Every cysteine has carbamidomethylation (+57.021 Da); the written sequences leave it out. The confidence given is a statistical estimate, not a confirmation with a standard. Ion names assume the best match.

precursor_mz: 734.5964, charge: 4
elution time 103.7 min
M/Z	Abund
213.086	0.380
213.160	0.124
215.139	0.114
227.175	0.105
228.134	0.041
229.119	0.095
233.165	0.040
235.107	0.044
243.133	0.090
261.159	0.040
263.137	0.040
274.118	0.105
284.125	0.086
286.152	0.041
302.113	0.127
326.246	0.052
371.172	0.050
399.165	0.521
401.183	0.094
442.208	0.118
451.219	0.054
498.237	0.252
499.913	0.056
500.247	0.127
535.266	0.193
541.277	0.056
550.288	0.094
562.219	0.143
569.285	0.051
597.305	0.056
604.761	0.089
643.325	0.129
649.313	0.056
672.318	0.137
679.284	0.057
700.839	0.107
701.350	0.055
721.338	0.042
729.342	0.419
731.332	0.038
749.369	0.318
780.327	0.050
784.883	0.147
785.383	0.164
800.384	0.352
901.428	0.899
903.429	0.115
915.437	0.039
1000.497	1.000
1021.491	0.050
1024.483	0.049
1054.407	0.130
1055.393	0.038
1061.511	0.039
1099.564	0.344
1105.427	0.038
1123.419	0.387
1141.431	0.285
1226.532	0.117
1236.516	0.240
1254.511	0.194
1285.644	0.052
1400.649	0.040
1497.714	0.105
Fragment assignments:
ion	m/z
internal-PD	213.086
internal-LI	227.175
internal-SF	235.107
internal-DW-CO	274.118
internal-APD	284.125
internal-WV	286.152
internal-DW	302.113
internal-PDW	399.165
internal-DWV	401.183
y8-H2O++	442.208
y8++	451.219
internal-PDWV	498.237
y13+++	499.913
internal-DWVV	500.247
y4	535.266
y10-H2O++	541.277
y10++	550.288
b11-H2O++	562.219
internal-PDWVV	597.305
y11++	643.325
y5	672.318
b6	679.284
y12++	700.839
y6	729.342
y13++	749.369
b7	780.327
y14++	784.883
y14++ isotope	785.383
y7	800.384
y8	901.428
y9	1000.497
b10	1054.407
y10	1099.564
b11-H2O	1123.419
b11	1141.431
b12-H2O	1236.516
b12	1254.511
y11	1285.644
y12	1400.649
y13	1497.714
Top hit: SGSFYHTCGGSLIAPDWVVTAGHCISR, probability 99%
Monoisotopic mass: 2934.3541 Da
Precursor mass error: +0.8 ppm
Share of listed intensity explained: 85%
Bonds covered: 16 of 26
Neutral mass: 2934.356 Da
Stretches of unproven order: S1-H6, C8-G10, C24-R27

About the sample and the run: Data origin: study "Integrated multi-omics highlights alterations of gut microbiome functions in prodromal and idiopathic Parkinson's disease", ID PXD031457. The sample: organism: human gut metagenome; material: feces. enzyme=trypsin. The data come from Q Exactive HF.